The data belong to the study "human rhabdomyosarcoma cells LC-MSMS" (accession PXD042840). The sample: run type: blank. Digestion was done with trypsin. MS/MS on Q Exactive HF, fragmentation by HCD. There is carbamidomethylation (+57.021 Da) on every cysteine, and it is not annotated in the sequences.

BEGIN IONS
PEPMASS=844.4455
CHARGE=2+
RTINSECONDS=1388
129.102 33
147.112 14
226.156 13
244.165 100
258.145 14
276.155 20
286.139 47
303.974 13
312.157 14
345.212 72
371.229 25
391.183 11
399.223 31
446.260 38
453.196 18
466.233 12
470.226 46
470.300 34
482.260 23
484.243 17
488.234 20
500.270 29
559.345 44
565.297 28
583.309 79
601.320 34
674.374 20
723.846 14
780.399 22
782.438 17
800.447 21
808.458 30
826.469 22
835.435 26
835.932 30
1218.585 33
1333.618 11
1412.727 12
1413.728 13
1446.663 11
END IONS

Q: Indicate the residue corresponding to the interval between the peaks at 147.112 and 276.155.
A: Difference 129.043, in line with glutamate (E) (residue mass 129.043).

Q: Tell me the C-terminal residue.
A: That is lysine (K).

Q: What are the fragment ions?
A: {"y1": 147.112, "y2": 276.155, "y3": 391.183, "y11": 1218.585, "y12": 1333.618, "y13(2+)": 723.846, "y14(2+)": 780.399, "b4": 470.300, "b13": 1412.727, "y1-H2O": 129.102, "y2-H2O": 258.145, "precursor-H2O(2+)": 835.435, "precursor-NH3(2+)": 835.932, "internal-LDG": 286.139, "internal-LLDG": 399.223, "b13+i": 1413.728}

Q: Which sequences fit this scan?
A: KLLDGPSTEKDLDEK - firm

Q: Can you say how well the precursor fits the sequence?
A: +5.2 ppm, based on a calculated m/z of 844.4411.